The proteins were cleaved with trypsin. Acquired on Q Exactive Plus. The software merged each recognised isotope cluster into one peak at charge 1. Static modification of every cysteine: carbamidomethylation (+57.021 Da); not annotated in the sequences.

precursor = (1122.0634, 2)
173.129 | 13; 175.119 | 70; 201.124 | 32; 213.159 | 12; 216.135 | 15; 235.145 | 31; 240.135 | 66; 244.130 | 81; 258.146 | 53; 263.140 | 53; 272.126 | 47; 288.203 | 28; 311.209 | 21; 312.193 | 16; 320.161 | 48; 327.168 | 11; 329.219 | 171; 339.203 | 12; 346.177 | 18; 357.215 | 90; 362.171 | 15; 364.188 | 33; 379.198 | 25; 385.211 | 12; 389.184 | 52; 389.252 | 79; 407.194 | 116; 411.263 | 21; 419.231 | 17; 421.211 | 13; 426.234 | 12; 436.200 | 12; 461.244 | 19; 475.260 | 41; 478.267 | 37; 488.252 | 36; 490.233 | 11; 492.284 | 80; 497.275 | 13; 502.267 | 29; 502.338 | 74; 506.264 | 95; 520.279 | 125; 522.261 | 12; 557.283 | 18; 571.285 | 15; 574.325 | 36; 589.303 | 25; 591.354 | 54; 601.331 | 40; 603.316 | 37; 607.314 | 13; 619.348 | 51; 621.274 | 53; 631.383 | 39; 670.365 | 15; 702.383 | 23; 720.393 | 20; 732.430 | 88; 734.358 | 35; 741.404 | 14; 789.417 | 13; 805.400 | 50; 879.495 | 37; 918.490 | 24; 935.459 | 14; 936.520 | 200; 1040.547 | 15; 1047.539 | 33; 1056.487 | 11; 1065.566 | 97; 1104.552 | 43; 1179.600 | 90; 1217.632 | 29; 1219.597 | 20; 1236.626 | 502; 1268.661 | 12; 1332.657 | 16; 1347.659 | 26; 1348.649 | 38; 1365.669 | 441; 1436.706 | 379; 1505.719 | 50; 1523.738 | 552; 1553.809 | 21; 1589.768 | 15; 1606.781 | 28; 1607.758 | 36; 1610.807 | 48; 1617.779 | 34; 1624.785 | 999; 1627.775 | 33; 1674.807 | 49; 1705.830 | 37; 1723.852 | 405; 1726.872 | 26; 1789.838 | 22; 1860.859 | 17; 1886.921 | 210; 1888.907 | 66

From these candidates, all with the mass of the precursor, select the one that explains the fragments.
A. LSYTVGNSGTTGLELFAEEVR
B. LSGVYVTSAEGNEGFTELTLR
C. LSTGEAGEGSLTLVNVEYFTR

Answer B: LSGVYVTSAEGNEGFTELTLR. b and y ions with a match: 4 for A, 23 for B and 2 for C.

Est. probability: 99%
Labelled peaks:
1624.785 → y15
1523.738 → y14
1236.626 → y11
1365.669 → y12
1723.852 → y16
1436.706 → y13
1886.921 → y17
936.520 → y8
329.219 → a4
520.279 → b5
407.194 → int. SGVY
1065.566 → y9
357.215 → b4
1179.600 → y10
732.430 → y6
244.130 → int. SGV
492.284 → a5
389.252 → y3
502.338 → y4
175.119 → y1
240.135 → b3-H2O
591.354 → a6
258.146 → b3
263.140 → int. VY
619.348 → b6
1505.719 → y14-H2O
320.161 → int. GVY
601.331 → b6-H2O
631.383 → y5
1348.649 → y12-NH3
1705.830 → y16-H2O
879.495 → y7
1607.758 → y15-NH3
364.188 → int. YVT
1047.539 → y9-H2O
201.124 → b2
235.145 → int. VY-CO
502.267 → b5-H2O
1606.781 → y15-H2O
288.203 → y2
1347.659 → y12-H2O
702.383 → b7-H2O
1219.597 → y11-NH3
720.393 → b7
346.177 → int. YVT-H2O
419.231 → int. GVYV
935.459 → y17-NH3^2+
173.129 → a2
789.417 → b8-H2O
339.203 → b4-H2O